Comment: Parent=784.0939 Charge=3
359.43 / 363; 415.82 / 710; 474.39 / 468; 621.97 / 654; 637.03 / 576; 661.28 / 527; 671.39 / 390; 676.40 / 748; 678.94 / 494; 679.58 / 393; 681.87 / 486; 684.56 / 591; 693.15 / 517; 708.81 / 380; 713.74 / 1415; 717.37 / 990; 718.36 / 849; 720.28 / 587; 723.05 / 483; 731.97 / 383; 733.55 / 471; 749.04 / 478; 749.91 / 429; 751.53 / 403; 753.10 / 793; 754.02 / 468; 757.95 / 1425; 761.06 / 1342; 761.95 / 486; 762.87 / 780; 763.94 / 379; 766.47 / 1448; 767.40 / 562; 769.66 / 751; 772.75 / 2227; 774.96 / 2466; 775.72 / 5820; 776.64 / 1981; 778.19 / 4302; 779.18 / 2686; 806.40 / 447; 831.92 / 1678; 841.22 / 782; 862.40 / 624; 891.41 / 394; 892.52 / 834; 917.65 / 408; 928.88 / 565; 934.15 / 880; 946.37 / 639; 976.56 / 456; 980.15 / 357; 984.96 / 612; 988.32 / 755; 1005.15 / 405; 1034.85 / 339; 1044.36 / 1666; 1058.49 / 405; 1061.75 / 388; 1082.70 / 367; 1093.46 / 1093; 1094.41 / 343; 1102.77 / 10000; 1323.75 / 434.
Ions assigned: 359.43 y3 +IVK; 917.65 y8; 891.41 y16(2+); 681.87 b13(2+); 717.37 b14(2+) +A; 761.06 b15(2+) +S; 774.96 y14-H2O(2+); 766.47 b8-H2O; 1044.36 b20-H2O(2+); 1093.46 b21-H2O(2+); 831.92 b16-H2O(2+) or y15-H2O(2+); 1102.77 b21(2+) or y10; 778.19 p-H2O(3+)
Peptide call: VLLGSVTNYVTTNASC[Carbamidomethyl]PITIVK, probability 90%
Mods: carbamidomethylation on C16; Chemical formula: C104H176N26O33S; Precursor mass error: -0.6 ppm; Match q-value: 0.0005; Residues the ladder does not order: V1-V6, T7-N13, C16-T19, I20-K22

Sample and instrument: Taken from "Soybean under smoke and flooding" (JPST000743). The sample: organism: Glycine max. Enzyme: trypsin. Note that the instrument was LTQ Orbitrap. Low-resolution MS/MS; allow 0.5 m/z on fragment masses.